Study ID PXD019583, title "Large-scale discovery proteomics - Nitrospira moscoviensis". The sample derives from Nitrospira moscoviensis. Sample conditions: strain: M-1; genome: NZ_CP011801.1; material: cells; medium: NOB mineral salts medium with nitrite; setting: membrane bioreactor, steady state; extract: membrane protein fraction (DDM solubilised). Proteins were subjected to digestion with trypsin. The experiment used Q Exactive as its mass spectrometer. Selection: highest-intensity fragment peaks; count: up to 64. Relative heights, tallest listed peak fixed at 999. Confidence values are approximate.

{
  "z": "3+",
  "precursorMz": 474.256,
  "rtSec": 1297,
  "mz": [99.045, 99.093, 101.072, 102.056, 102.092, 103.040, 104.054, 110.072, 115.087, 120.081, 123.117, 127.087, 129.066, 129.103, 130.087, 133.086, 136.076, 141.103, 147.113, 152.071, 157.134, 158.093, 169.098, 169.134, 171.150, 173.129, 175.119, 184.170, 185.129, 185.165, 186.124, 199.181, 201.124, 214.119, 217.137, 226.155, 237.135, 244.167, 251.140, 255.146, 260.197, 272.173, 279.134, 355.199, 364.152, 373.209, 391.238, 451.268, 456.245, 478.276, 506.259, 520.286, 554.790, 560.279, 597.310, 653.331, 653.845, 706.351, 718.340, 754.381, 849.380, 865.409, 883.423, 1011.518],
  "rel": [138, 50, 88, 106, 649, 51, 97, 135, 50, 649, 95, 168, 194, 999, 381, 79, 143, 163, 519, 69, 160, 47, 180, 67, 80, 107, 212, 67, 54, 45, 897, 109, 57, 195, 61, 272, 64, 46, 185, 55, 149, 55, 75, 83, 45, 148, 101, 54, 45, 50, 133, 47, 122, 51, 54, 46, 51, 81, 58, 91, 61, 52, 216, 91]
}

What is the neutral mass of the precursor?
1419.746 Da, from (m/z − 1.00728) × 3.

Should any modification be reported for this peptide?
No, none.

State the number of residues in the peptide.
Number of residues: 12.

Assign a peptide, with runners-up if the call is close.
NVVPKETFDMIK
Certainty: 99%

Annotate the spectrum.
| m/z | ion |
|---|---|
| 102.056 | immonium E |
| 104.054 | immonium M |
| 120.081 | immonium F |
| 129.103 | y1-H2O |
| 130.087 | y1-NH3 |
| 147.113 | y1 |
| 186.124 | a2 |
| 214.119 | b2 |
| 260.197 | y2 |
| 355.199 | int(PKE) |
| 364.152 | int(TFD) |
| 391.238 | y3 |
| 456.245 | int(PKET) |
| 506.259 | y4 |
| 554.790 | y9(2+) |
| 653.331 | y5 |
| 718.340 | int(PKETFD) |
| 754.381 | y6 |
| 865.409 | y7-H2O |
| 883.423 | y7 |
| 1011.518 | y8 |

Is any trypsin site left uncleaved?
n = 1; after K5.

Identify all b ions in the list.
b2.